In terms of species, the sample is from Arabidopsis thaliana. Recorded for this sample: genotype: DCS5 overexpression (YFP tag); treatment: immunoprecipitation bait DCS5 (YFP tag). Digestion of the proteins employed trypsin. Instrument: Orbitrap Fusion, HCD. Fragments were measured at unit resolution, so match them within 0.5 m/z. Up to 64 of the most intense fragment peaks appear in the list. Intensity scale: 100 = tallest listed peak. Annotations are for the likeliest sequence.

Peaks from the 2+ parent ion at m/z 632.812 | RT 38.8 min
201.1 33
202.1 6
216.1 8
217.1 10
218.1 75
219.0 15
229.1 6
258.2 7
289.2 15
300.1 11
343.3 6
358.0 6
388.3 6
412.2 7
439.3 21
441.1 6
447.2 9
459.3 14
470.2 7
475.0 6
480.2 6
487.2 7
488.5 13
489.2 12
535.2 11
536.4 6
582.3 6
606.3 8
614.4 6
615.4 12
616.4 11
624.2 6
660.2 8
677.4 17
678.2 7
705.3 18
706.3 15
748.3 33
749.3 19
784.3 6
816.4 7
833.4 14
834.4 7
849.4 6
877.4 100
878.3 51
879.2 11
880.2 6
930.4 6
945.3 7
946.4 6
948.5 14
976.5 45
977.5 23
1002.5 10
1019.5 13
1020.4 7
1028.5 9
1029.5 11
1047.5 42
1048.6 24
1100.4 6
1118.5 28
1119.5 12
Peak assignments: 218.1: y2+, 289.2: y3+, 388.3: y4+, 216.1: b2+, 459.3: b4+, 606.3: b5+, 677.4: b6+, 748.3: b7+, 877.4: b8+, 439.3: b8++, 976.5: b9+, 1047.5: b10+, 1118.5: b11+, 201.1: y2-NH3+, 441.1: b4-H2O+, 660.2: b6-NH3+, 1029.5: b10-H2O+, 1100.4: b11-H2O+, 849.4: a8+, 948.5: a9+, 1019.5: a10+, 678.2: b6+ iso1, 749.3: b7+ iso1, 878.3: b8+ iso1, 977.5: b9+ iso1, 1048.6: b10+ iso1
Candidate: KSQDFAAEVAAQ
ID confidence: 99%
Alternative assignments: none in contention
Matched intensity: 65% | Backbone bonds with an ion: 9 of 11 | Measured neutral mass: 1263.609 Da | Peptide ends: one end was not made by the enzyme